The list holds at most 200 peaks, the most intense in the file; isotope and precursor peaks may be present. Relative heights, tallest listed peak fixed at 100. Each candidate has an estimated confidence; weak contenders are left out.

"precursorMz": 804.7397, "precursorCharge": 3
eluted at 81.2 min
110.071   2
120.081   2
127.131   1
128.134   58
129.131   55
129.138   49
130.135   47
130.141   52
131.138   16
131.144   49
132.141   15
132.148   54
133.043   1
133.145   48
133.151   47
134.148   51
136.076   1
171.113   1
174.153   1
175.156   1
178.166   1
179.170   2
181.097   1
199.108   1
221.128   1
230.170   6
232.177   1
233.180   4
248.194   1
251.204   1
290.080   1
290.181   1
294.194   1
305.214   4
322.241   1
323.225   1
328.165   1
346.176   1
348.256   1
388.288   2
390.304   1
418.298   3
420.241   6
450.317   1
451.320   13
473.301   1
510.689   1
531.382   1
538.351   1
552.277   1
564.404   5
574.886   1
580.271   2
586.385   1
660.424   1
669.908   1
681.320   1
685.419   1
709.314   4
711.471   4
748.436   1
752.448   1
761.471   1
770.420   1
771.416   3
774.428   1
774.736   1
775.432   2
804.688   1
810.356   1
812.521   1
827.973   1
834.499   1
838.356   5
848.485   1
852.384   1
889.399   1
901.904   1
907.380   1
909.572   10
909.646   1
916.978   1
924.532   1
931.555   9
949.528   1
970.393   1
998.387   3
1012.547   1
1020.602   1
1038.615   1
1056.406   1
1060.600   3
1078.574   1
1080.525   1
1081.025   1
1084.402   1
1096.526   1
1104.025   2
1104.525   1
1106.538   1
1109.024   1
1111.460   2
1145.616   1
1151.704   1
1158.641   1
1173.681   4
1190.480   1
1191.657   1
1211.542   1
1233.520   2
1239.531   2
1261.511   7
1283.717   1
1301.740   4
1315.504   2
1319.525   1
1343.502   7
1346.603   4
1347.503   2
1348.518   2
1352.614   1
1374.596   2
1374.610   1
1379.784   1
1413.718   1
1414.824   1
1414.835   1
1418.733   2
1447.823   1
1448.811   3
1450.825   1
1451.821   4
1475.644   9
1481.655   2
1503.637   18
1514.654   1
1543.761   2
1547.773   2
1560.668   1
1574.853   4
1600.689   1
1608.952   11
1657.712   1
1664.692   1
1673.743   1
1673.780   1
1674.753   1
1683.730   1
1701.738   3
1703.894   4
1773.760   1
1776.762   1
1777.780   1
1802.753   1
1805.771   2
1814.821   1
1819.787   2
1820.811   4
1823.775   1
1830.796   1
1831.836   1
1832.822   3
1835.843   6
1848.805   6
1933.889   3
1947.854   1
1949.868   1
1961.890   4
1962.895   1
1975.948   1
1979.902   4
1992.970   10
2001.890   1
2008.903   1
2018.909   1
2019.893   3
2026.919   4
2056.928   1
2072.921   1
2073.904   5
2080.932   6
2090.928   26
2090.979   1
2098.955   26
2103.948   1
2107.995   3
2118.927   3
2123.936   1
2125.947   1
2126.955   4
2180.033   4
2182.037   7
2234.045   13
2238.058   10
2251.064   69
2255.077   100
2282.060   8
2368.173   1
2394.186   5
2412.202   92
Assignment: [TMTpro]-DC[Carbamidomethyl]EEC[Carbamidomethyl]IQLEPTFIK[TMTpro] plus a sodium ion in place of a proton (+21.982 Da), site not determined (very likely, 90%)
From protein: Stress-induced-phosphoprotein 1 (Stip1, O35814)
Residues: 416-429
Species: Rattus norvegicus
Identified fragments: 451.320 (y1+), 564.404 (y2+), 711.471 (y3+), 812.521 (y4+), 909.572 (y5+), 1060.600 (y6+), 1173.681 (y7+), 1301.740 (y8+), 1414.824 (y9+), 1574.853 (y10+), 1703.894 (y11+), 916.978 (y12++), 1992.970 (y13+), 420.241 (b1+), 580.271 (b2+), 709.314 (b3+), 838.356 (b4+), 998.387 (b5+), 1239.531 (b7+), 1352.614 (b8+), 1503.637 (b9+), 1600.689 (b10+), 1701.738 (b11+), 1848.805 (b12+), 1961.890 (b13+), 1283.717 (y8-H2O+), 1975.948 (y13-NH3+), 1683.730 (b11-H2O+), 1830.796 (b12-H2O+), 552.277 (a2+), 681.320 (a3+), 810.356 (a4+), 970.393 (a5+), 1211.542 (a7+), 1475.644 (a9+), 1673.743 (a11+), 1820.811 (a12+), 1933.889 (a13+), 2412.202 (precursor+), 120.081 (imm(F)), 133.043 (imm(C(cam))), 305.214 (intact tag), 127.131 (reporter), 128.134 (reporter), 129.131 (reporter), 129.138 (reporter), 130.135 (reporter), 130.141 (reporter), 131.138 (reporter), 131.144 (reporter), 132.141 (reporter), 132.148 (reporter), 133.145 (reporter), 133.151 (reporter), 134.148 (reporter), 1674.753 (a11+ M+1), 1962.895 (b13+ M+1)

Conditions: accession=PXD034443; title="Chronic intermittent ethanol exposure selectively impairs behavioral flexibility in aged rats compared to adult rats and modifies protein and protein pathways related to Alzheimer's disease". Source organism: Rattus norvegicus. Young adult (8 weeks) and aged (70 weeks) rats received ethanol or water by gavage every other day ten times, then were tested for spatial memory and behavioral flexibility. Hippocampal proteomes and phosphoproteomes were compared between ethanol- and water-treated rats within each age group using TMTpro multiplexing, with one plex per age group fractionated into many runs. Conditions of this sample: material: hippocampus; time: aged (70 weeks old at start); tmt mix: ethanol gavage and water gavage rats; fraction: 18. Peptides were generated by digestion with trypsin. Acquired on Q Exactive HF.